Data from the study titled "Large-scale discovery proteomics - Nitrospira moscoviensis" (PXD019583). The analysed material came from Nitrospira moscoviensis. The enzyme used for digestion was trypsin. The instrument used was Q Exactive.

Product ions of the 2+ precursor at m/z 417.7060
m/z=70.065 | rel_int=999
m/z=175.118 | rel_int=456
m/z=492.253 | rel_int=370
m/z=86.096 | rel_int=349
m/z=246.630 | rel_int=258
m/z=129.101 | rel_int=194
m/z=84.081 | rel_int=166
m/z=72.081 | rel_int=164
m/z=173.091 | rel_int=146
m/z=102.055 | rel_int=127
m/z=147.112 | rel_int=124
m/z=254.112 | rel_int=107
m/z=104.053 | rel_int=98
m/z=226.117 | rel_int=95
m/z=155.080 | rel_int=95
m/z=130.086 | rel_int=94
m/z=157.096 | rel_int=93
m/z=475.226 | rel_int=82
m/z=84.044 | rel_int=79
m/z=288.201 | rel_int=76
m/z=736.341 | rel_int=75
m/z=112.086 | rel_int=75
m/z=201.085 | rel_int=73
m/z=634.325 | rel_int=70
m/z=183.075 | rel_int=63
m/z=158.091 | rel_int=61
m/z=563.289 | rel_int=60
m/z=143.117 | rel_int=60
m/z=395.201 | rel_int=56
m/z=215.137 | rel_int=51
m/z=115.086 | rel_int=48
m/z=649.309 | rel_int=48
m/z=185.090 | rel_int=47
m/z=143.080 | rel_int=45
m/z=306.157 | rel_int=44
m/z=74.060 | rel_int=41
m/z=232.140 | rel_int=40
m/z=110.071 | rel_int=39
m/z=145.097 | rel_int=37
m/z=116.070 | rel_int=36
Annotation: 175.118 = y1 +R; 395.201 = y3 +GY; 492.253 = y4 +P; 246.630 = y4^2; 563.289 = y5 +A; 634.325 = y6 +A; 201.085 = b2 +EA; 158.091 = y1-NH3; 475.226 = y4-NH3; 183.075 = b2-H2O; 254.112 = b3-H2O; 102.055 = a1; 173.091 = a2; 115.086 = int(AA-CO); 143.080 = int(AA); 155.080 = int(PG); 226.117 = int(APG); 70.065 = imm P; 84.044 = imm E-H2O; 112.086 = imm R-NH3
Putative peptide: EAAAPGYR
Estimated probability: 0.99
Mods: none
Elemental formula: C36H55N11O12
Share of listed intensity explained: 64%
Source protein: 3-isopropylmalate dehydratase small subunit (leuD, A0A0K2GJQ3)
Protein positions: 132-139
Neutral mass: 833.397 Da